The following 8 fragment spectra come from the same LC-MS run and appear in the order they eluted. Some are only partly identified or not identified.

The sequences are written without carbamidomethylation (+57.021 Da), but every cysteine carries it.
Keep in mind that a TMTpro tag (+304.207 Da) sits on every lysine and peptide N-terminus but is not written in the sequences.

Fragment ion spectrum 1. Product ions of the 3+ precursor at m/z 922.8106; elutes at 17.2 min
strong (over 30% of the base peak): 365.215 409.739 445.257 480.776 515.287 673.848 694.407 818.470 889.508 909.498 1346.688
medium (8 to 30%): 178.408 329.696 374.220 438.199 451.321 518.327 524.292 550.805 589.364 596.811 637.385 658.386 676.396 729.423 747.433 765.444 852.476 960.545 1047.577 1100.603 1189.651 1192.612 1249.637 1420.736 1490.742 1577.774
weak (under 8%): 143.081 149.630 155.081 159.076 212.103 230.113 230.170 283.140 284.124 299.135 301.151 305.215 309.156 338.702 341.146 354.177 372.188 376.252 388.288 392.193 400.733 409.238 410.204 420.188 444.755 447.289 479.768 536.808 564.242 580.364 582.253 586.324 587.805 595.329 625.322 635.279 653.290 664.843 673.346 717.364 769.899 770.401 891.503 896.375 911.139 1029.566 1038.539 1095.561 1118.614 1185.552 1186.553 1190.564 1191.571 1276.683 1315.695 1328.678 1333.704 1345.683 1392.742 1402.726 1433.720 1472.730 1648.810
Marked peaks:
* 451.321 = y1 +K
* 580.364 = y2 +E
* 637.385 = y3 +G
* 694.407 = y4 +G
* 765.444 = y5 +A
* 852.476 = y6 +S
* 909.498 = y7 +G
* 1038.539 = y8 +E
* 1095.561 = y9 +G
* 1192.612 = y10 +P
* 596.811 = y10++
* 1249.637 = y11 +G
* 625.322 = y11++
* 1346.688 = y12 +P
* 673.848 = y12++
* 1433.720 = y13 +S
* 717.364 = y13++
* 1490.742 = y14 +G
* 1577.774 = y15 +S
* 1648.810 = y16 +A
* 376.252 = b1 +A
* 447.289 = b2 +A
* 518.327 = b3 +A
* 589.364 = b4 +A
* 676.396 = b5 +S
* 747.433 = b6 +A
* 818.470 = b7 +A
* 889.508 = b8 +A
* 960.545 = b9 +A
* 1047.577 = b10 +S
* 1118.614 = b11 +A
* 1189.651 = b12 +A
* 1276.683 = b13 +S
* 1333.704 = b14 +G
* 1420.736 = b15 +S
* 338.702 = y4-H2O++
* 374.220 = y5-H2O++
* 587.805 = y10-H2O++
* 1328.678 = y12-H2O
* 664.843 = y12-H2O++
* 1472.730 = y14-H2O
* 658.386 = b5-H2O
* 729.423 = b6-H2O
* 1029.566 = b10-H2O
* 1100.603 = b11-H2O
* 1315.695 = b14-H2O
* 1402.726 = b15-H2O
* 1392.742 = a15
* 143.081 = internal-AA
* 155.081 = internal-PG
* 159.076 = internal-AS
* 212.103 = internal-GPG
* 230.113 = internal-AAS
* 284.124 = internal-PGE
* 299.135 = internal-GSPG
* 301.151 = internal-AAAS
* 309.156 = internal-PGPG
* 341.146 = internal-GPGE
* 438.199 = internal-PGPGE
* 305.215 = intact tag
Peptide candidates:
1) AAAASAAAASAASGSPGPGEGSAGGEK | confident
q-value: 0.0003
Protein: Transcription intermediary factor 1-beta (TRIM28, Q13263)
Protein positions: 5-31

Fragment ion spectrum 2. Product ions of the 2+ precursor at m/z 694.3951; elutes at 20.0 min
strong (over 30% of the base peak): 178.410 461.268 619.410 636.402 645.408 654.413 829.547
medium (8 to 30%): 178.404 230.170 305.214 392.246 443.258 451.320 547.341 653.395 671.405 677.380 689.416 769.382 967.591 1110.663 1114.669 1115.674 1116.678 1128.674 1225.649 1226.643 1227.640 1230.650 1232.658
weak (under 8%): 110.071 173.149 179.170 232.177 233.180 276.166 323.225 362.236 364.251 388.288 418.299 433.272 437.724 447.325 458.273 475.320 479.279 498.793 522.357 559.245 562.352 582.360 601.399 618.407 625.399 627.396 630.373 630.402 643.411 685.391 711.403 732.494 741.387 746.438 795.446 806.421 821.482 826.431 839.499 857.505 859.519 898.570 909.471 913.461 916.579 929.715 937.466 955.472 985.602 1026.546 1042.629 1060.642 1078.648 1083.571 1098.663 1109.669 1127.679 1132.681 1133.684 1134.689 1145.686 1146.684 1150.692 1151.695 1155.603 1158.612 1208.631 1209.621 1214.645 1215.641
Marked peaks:
* 451.320 = y1 +K
* 582.360 = y2 +M
* 711.403 = y3 +E
* 826.431 = y4 +D
* 913.461 = y5 +S
* 1026.546 = y6 +L
* 362.236 = b1 +G
* 475.320 = b2 +L
* 562.352 = b3 +S
* 677.380 = b4 +D
* 806.421 = b5 +E
* 937.466 = b6 +M
* 447.325 = a2
* 909.471 = a6
* 685.391 = parent-H2O++
* 305.214 = intact tag
Peptide candidates:
1) GLSDEMK | leaning

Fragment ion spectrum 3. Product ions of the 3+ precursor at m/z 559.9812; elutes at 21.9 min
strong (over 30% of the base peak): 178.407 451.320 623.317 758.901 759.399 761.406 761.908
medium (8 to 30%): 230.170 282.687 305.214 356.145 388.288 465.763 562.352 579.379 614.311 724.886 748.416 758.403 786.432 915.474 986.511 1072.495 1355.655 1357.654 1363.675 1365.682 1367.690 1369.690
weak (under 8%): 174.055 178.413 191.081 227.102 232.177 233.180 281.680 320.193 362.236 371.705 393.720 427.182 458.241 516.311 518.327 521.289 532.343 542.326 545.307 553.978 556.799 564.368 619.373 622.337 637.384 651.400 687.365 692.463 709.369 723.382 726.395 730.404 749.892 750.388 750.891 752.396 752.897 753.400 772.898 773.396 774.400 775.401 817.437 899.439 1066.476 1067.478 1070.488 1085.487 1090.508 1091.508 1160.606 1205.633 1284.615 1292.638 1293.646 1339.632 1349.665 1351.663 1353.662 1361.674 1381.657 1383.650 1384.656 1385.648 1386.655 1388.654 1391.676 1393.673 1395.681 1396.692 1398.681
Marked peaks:
* 451.320 = y1 +K
* 730.404 = y4 +AAD[Cation:Na]
* 817.437 = y5 +S
* 465.763 = y6++ +I
* 1160.606 = y8 +TE
* 362.236 = b1 +G
* 518.327 = b3 +GV
* 619.373 = b4 +T
* 748.416 = b5 +E
* 553.978 = parent-H2O+++
* 305.214 = intact tag
Peptide candidates:
1) GGVTEISAADK with a sodium ion in place of a proton (+21.982 Da); the site is not settled | tentative

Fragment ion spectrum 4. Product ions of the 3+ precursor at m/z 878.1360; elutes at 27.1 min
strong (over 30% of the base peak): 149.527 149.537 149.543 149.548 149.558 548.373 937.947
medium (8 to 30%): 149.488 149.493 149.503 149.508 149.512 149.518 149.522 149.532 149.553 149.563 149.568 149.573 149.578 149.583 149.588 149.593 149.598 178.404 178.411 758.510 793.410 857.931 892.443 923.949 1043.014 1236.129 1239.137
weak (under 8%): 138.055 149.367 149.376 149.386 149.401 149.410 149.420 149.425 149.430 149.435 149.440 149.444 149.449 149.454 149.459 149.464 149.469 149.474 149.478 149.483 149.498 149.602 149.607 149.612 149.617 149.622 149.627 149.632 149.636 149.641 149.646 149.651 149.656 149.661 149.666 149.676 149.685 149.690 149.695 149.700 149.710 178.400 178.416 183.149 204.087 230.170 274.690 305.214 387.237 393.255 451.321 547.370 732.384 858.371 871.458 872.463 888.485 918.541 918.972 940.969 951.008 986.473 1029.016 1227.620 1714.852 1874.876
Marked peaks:
* 451.321 = y1 +K
* 548.373 = y2 +P
* 274.690 = y2++
* 758.510 = y4 +PI
* 918.541 = y5 +C
* 951.008 = y14++
* 732.384 = b4
* 888.485 = b5 +R
* 793.410 = b12++
* 1714.852 = b13 +E
* 857.931 = b13++
* 1874.876 = b14 +C
* 937.947 = b14++
* 986.473 = b15++ +P
* 1043.014 = b16++ +I
* 871.458 = b5-NH3
* 872.463 = parent-NH3+++
* 305.214 = intact tag
Peptide candidates:
1) PSQDRPPSSSLEECPIPK | fairly confident
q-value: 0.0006
Protein: Guanine nucleotide exchange protein SMCR8 (SMCR8, Q8TEV9)
Protein positions: 393-410

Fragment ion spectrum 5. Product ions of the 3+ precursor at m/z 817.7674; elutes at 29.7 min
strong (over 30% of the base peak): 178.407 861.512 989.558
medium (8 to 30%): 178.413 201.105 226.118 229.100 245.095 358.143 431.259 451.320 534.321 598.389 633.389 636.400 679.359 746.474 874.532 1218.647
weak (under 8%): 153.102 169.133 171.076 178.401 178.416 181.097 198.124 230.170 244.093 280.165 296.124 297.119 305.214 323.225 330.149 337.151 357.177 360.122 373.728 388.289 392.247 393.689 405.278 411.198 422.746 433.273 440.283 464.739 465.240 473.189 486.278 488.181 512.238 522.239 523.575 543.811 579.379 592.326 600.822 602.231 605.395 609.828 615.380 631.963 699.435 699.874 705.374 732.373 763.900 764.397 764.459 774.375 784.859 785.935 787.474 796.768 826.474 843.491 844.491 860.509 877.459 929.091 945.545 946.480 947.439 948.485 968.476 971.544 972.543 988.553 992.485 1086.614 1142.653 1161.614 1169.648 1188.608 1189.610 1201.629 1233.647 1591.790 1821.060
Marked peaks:
* 451.320 = y1 +K
* 579.379 = y2 +Q
* 636.400 = y3 +G
* 764.459 = y4 +Q
* 861.512 = y5 +P
* 431.259 = y5++
* 1218.647 = y8 +PME
* 609.828 = y8++
* 433.273 = b1 +Q
* 534.321 = b2 +T
* 633.389 = b3 +V
* 746.474 = b4 +I
* 874.532 = b5 +Q
* 989.558 = b6 +D
* 1086.614 = b7 +P
* 1233.647 = b8 +M[Oxidation]
* 844.491 = y5-NH3
* 422.746 = y5-NH3++
* 1201.629 = y8-NH3
* 600.822 = y8-H2O++
* 615.380 = b3-H2O
* 971.544 = b6-H2O
* 1169.648 = b8-CH4SO
* 405.278 = a1
* 605.395 = a3
* 198.124 = internal-PQ-CO
* 201.105 = internal-PM-CO
* 226.118 = internal-PQ
* 229.100 = internal-PM
* 244.093 = internal-QD
* 245.095 = internal-PM[Oxidation]
* 357.177 = internal-IQD
* 358.143 = internal-PME
* 360.122 = internal-DPM[Oxidation]
* 411.198 = internal-PQGQ
* 473.189 = internal-PM[Oxidation]PM
* 488.181 = internal-QDPM[Oxidation]
* 602.231 = internal-PM[Oxidation]PME
* 305.214 = intact tag
Peptide candidates:
1) QTVIQDPM[Oxidation]PMEPQGQK | confident
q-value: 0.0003
Protein: Golgi-specific brefeldin A-resistance guanine nucleotide exchange factor 1 (GBF1, Q92538)
Protein positions: 1720-1735

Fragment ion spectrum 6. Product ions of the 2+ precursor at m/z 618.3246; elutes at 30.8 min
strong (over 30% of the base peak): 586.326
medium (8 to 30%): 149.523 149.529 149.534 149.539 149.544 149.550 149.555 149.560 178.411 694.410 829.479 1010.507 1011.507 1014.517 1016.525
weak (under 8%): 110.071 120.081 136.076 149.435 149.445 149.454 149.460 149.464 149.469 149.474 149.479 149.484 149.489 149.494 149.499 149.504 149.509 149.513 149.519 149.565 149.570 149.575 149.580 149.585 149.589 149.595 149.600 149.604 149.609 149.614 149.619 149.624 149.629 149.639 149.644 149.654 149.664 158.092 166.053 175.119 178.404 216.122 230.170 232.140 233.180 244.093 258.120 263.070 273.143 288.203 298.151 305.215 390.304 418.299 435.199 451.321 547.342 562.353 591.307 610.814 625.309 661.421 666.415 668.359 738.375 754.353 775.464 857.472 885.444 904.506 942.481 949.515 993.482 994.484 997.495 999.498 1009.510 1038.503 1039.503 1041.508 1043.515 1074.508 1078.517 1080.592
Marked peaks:
* 175.119 = y1 +R
* 232.140 = y2 +G
* 418.299 = b1 +L
* 547.342 = b2 +E
* 694.410 = b3 +F
* 857.472 = b4 +Y
* 158.092 = y1-NH3
* 625.309 = y5-CH4SO
* 754.353 = y6-CH4SO
* 1043.515 = b6-H2O
* 390.304 = a1
* 666.415 = a3
* 829.479 = a4
* 586.326 = parent-CH4SO++
* 120.081 = imm F
* 136.076 = imm Y
* 305.215 = intact tag
Peptide candidates:
1) LEFYM[Oxidation]GR | leaning

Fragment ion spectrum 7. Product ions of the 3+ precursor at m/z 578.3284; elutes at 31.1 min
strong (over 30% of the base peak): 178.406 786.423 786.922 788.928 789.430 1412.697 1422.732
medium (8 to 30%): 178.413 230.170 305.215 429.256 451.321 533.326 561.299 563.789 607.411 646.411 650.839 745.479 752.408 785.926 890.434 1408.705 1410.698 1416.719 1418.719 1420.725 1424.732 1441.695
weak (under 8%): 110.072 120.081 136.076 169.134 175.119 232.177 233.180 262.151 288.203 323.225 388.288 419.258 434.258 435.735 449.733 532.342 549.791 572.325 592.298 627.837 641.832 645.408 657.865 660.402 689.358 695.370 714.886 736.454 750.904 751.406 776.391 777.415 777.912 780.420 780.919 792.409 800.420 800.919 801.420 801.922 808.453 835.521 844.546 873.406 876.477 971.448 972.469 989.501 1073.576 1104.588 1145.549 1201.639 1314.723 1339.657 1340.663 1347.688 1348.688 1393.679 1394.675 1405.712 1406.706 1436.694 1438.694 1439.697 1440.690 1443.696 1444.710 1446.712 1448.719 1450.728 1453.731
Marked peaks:
* 451.321 = y1 +K
* 607.411 = y3 +GV
* 429.256 = y5++ +VE[Cation:Na]
* 1073.576 = y7 +SE
* 1201.639 = y8 +Q
* 1314.723 = y9 +L
* 657.865 = y9++
* 419.258 = b1 +N
* 532.342 = b2 +L
* 660.402 = b3 +Q
* 876.477 = b5 +SE
* 572.325 = parent-H2O+++
* 305.215 = intact tag
Peptide candidates:
1) NLQSEVEGVK + a sodium ion in place of a proton (+21.982 Da) (site open) | tentative

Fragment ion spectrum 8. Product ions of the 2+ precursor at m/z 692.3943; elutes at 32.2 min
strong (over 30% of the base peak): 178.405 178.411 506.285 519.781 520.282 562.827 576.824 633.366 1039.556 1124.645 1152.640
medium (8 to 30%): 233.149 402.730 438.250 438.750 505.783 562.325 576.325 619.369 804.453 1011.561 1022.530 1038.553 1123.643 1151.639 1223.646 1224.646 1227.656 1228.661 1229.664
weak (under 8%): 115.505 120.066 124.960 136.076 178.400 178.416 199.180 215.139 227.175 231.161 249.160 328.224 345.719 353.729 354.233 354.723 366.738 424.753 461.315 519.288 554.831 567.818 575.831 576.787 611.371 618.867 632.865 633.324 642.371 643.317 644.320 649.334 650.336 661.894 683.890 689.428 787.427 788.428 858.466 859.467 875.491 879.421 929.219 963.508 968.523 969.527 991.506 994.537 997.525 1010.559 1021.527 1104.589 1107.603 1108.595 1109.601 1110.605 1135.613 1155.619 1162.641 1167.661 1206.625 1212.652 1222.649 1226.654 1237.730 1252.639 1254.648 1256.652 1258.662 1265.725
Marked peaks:
* 120.066 = y1 +T
* 233.149 = y2 +L
* 461.315 = b1 +R
* 689.428 = b3 +VE
* 804.453 = b4 +D
* 402.730 = b4++
* 875.491 = b5 +A
* 438.250 = b5++
* 1038.553 = b6 +Y
* 519.781 = b6++
* 1151.639 = b7 +I
* 576.325 = b7++
* 632.865 = b8++ +L
* 215.139 = y2-H2O
* 328.224 = y3-H2O
* 562.325 = y5-H2O
* 787.427 = b4-NH3
* 858.466 = b5-NH3
* 1021.527 = b6-NH3
* 1010.559 = a6
* 1123.643 = a7
* 136.076 = imm Y
Peptide candidates:
1) RVEDAYILT | confident
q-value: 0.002
Protein: T-complex protein 1 subunit zeta (CCT6A, P40227)
Protein positions: 224-232

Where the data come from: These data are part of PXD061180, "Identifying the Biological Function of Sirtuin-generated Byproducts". Sample origin: Homo sapiens. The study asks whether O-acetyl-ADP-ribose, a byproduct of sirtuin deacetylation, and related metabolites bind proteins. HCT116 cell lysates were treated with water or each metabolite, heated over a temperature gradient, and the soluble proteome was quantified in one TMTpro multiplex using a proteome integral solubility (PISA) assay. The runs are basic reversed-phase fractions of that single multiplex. Sample details: strain: HCT116; material: cell lysate; extract: soluble fraction after 48-58 °C heat gradient; multiplexed treatments: water control, O-acetyl-ADP-ribose, ADP-ribose, nicotinamide, NAD, AMP (1 mM each). Enzymatic digestion was performed using trypsin. Peptides were fragmented with HCD and the spectra were recorded on Orbitrap Fusion Lumos.